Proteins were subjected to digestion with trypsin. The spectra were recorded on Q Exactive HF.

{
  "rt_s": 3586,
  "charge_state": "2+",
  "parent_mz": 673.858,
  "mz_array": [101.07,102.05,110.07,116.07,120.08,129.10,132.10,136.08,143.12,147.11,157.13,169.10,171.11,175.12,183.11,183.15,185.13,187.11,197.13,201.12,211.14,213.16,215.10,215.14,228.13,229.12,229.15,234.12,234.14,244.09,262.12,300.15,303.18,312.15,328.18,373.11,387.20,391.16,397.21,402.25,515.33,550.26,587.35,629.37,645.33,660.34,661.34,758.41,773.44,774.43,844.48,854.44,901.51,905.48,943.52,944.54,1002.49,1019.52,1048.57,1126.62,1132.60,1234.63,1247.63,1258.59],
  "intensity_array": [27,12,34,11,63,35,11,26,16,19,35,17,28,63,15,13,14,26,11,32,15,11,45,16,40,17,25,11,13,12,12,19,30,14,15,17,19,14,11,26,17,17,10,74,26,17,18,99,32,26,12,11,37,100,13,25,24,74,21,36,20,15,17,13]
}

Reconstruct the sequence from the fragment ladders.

For precursor m/z 673.858 and charge 2+: neutral mass 1345.701 Da.

In the y series, reading runs from the C-terminus and begins at water plus a proton (19.018):
y1 175.12: +156.10 = R
y2 303.18: +128.06 = Q
y3 402.25: +99.07 = V
y4 515.33: +113.08 = L/I
y5 629.37: +114.04 = N
y6 758.41: +129.04 = E
y7 905.48: +147.07 = F
y8 1019.52: +114.04 = N
y9 1132.60: +113.08 = L/I
y10 1247.63: +115.03 = D
From the final y ion to the whole peptide (MH+): 99.08 = V

Start at 1.007 (a proton) and follow the b series from the N-terminus:
b2 215.10: +214.09 = a gap, perhaps D + V
b3 328.18: +113.08 = L/I

Match = VDLNFENLVQR, mass (calc.) = 1345.699 Da. Note that the steps do not separate L from I.

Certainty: confident
Ion assignments:
Imm-Q: 101.07
Imm-E: 102.05
Imm-F: 120.08
y(1)+: 175.12
a(2)+: 187.11
internal DL-CO: 201.12
internal LV: 213.16
b(2)+: 215.10
internal LN: 228.13
internal DL: 229.12
internal NF-CO: 234.12
internal EN: 244.09
internal NF: 262.12
y(2)+: 303.18
b(3)+: 328.18
internal NFE: 391.16
y(3)+: 402.25
y(4)+: 515.33
y(5)+: 629.37
y(6)+: 758.41
y(7)+: 905.48
y(8)-NH3+: 1002.49
y(8)+: 1019.52
y(9)+: 1132.60
y(10)+: 1247.63